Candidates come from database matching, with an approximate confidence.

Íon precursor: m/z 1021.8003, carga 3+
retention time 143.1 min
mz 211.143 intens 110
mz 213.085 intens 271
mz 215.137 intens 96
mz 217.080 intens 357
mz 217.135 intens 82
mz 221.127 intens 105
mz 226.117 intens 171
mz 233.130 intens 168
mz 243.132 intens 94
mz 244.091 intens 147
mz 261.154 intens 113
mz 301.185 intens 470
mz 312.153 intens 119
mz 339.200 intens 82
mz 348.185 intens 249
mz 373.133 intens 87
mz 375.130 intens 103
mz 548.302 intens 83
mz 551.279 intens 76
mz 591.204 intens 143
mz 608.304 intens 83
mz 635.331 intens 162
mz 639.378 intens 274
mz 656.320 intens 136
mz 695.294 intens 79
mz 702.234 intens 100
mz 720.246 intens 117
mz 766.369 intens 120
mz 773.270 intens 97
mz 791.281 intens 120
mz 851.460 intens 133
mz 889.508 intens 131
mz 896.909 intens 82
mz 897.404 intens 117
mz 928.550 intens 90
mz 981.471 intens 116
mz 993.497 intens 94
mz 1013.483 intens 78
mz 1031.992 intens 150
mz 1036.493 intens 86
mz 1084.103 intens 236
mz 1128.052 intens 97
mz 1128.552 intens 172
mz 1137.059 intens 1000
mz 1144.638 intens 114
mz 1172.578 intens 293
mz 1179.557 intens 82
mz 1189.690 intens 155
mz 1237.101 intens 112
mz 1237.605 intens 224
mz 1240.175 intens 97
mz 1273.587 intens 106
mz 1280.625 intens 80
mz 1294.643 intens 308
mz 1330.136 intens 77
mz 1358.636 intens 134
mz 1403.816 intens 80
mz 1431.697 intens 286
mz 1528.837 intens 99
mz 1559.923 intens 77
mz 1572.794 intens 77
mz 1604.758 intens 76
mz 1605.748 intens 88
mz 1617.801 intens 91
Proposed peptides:
#1 TDMGGEEAPLTTQDSVHGMLNLMSSLSNK	90%
Chemical formula: C125H207N35O48S3; Monoisotopic mass: 3062.3995 Da; Precursor mass error: -6.7 ppm; Explained intensity: 57%; Bonds covered: 17 of 28; Organism: Sparus aurata; Neutral mass: 3062.379 Da; Order not shown by the fragments: T1-D2, G5-E6, P9-L10, T12-D14, S15-V16, G18-L20, N21-L22, S25-L26, N28-K29
What each peak is: 261.15 (y2), 348.19 (y3), 548.30 (y5), 635.33 (y6), 766.37 (y7), 993.50 (y9), 1294.64 (y12), 1431.70 (y13), 1617.80 (y15), 981.47 (y18(2+)), 1031.99 (y19(2+)), 1137.06 (y21(2+)), 1172.58 (y22(2+)), 1237.10 (y23(2+)), 1330.14 (y25(2+)), 1358.64 (y26(2+)), 217.08 (b2), 591.20 (b6), 720.25 (b7), 791.28 (b8), 1128.05 (y21-18(2+)), 1128.55 (y21-17(2+)), 702.23 (b7-18), 773.27 (b8-18), 211.14 (int. PL), 215.14 (int. LT), 244.09 (int. QD), 373.13 (int. GGEE), 375.13 (int. MGGE), 656.32 (int. PLTTQD), 1237.61 (y23(2+) 13C)

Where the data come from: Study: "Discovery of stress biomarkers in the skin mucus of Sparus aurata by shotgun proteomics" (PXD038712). Sample: Sparus aurata. Sample conditions: material: skin mucus; treatment: hypoxia. Proteins were digested with trypsin. The instrument used was Q Exactive.